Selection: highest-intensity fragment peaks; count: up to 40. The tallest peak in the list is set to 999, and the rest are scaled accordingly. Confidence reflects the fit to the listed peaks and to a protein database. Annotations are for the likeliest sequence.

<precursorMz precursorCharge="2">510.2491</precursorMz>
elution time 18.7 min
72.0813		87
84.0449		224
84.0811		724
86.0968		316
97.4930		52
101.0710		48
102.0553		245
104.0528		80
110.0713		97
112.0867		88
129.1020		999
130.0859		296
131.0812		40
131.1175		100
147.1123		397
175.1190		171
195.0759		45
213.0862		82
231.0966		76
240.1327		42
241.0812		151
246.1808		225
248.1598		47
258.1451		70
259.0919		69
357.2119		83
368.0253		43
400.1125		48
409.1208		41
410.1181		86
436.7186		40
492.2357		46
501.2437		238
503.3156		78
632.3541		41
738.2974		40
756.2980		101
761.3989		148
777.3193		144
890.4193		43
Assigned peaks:
| m/z | ion |
|---|---|
| 72.0813 | imm. V |
| 84.0449 | imm. E-H2O |
| 84.0811 | imm. K-NH3 |
| 102.0553 | a1+ |
| 129.1020 | y1-H2O+ |
| 130.0859 | y1-NH3+ |
| 147.1123 | y1+ |
| 231.0966 | a2+ |
| 241.0812 | b2-H2O+ |
| 246.1808 | y2+ |
| 259.0919 | b2+ |
| 357.2119 | y3-H2O+ |
| 436.7186 | y7-H2O++ |
| 501.2437 | precursor-H2O++ |
| 503.3156 | y4+ |
| 632.3541 | y5+ |
| 756.2980 | b6-H2O+ |
| 761.3989 | y6+ |
Peptide: EEEEKEVK [high]
Modifications: none | Chemical formula: C42H70N10O19 | Precursor error: +1.7 ppm | Cleavages seen: 5 of 7 | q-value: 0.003 | Observed mass: 1018.484 Da | Residues whose order the peaks leave open: K5-E6

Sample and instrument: The study's record names Macaca mulatta and Rattus norvegicus. Protease used: trypsin. Note that the instrument was Q Exactive.